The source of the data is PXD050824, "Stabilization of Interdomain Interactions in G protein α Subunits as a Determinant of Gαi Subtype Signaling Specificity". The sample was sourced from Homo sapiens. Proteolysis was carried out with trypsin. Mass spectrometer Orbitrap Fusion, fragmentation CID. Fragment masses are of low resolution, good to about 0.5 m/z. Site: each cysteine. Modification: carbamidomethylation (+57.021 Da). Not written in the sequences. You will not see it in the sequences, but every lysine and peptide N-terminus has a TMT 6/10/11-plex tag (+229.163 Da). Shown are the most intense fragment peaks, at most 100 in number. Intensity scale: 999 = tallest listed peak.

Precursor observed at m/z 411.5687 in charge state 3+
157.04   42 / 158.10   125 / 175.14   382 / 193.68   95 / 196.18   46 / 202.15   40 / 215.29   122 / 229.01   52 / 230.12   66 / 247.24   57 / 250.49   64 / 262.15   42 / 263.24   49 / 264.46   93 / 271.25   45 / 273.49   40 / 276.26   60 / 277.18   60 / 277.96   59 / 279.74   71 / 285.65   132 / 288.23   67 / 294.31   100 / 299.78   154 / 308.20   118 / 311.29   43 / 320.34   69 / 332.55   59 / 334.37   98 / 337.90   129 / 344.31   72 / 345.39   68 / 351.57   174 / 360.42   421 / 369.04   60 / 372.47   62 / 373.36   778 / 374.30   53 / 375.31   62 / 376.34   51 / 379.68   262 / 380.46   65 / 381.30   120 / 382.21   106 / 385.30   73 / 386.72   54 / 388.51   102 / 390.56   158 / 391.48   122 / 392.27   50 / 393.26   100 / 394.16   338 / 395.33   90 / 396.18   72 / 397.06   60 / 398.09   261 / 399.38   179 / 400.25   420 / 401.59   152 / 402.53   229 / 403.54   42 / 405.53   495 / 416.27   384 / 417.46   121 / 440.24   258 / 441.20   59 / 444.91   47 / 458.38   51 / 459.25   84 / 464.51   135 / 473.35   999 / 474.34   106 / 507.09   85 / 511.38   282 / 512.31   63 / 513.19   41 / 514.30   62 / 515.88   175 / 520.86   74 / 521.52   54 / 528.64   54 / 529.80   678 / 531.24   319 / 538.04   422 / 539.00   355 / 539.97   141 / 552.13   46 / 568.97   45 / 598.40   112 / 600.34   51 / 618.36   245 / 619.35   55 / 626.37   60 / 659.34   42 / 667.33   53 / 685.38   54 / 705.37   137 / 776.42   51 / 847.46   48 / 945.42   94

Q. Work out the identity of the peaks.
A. 175.14 [y(1)], 288.23 [y(2)], 416.27 [y(3)], 531.24 [y(4)], 618.36 [y(5)], 705.37 [y(6)], 776.42 [y(7)], 847.46 [y(8)], 193.68 [b(1)++], 308.20 [b(4)++], 945.42 [b(7)], 473.35 [b(7)++], 529.80 [b(8)++], 158.10 [y(1)-NH3], 440.24 [b(2)-NH3], 511.38 [b(3)-NH3], 400.25 [b(6)-H2O++], 405.53 [p-H2O+++], 417.46 [y(3) isotope], 441.20 [b(2)-NH3 isotope], 512.31 [b(3)-NH3 isotope], 619.35 [y(5) isotope]

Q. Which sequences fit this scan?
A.
* RAASSDQLR | very high, 99%